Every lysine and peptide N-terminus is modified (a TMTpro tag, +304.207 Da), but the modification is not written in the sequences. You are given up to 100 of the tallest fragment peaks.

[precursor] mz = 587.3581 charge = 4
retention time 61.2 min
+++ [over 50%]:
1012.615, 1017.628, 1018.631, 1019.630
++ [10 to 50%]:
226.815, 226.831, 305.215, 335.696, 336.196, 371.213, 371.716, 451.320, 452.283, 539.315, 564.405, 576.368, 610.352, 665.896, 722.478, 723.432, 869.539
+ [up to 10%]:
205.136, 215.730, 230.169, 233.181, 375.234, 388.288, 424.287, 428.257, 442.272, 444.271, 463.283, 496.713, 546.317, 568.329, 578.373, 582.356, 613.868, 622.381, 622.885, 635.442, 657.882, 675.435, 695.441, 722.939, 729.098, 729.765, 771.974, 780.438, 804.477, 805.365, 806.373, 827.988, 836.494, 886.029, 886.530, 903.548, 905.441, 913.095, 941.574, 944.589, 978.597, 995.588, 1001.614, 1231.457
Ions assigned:
  622.381 y8++
  665.896 y9++ +S
  444.271 y9+++
  771.974 y11++ +VL
  836.494 y12++ +E
  886.029 y13++ +V
  463.283 b2 +SA
  576.368 b3 +I
  675.435 b4 +V
  804.477 b5 +E
  903.548 b6 +V
  944.589 y5-NH3
  613.868 y8-NH3++
  827.988 y12-NH3++
  305.215 tag ion
  622.885 y8++ isotope
  886.530 y13++ isotope
Possible identities:
1. SAIVEVLSPGQRPTKR [probable, 90%]
Mods: only the fixed ones
Formula: C91[13C]14H182N26[15N]4O29
Share of listed intensity explained: 15%
Neutral mass: 2345.403 Da

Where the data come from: Cleaved with trypsin. Instrument for these spectra: Orbitrap Fusion Lumos.